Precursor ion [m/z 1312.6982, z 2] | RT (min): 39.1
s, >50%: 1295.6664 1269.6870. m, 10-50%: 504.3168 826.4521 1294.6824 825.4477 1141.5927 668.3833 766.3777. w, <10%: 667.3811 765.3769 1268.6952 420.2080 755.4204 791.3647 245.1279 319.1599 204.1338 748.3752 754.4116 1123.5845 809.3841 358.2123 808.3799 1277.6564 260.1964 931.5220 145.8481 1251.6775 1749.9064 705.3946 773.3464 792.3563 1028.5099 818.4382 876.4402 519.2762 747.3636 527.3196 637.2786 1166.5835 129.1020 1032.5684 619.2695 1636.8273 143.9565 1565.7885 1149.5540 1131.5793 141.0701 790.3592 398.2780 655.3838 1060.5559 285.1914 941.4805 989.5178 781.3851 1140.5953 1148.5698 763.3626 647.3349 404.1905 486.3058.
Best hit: K[+14.0157]AAIEQYLTGGYNAAAIKTQVTNGK
P(correct): 35%
Other contenders: another sequence or form, 65%
Neutral mass: 2623.382 Da
Fragment assignments:
  204.1338 y2
  285.1914 b3
  398.2780 b4
  527.3196 b5
  818.4382 b7
  931.5220 b8
  1032.5684 b9
  1565.7885 b15
  1636.8273 b16
  1749.9064 b17
  129.1020 y1-H2O

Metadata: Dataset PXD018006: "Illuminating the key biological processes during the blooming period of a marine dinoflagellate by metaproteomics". The sample was prepared from Prorocentrum donghaiense. Conditions of this sample: material: cells (field phytoplankton); setting: coastal sea, dinoflagellate bloom area; extract: tryptic peptides, high-pH reversed-phase fraction. Digestion enzyme: trypsin. Note that the data were acquired on Q Exactive HF with HCD fragmentation.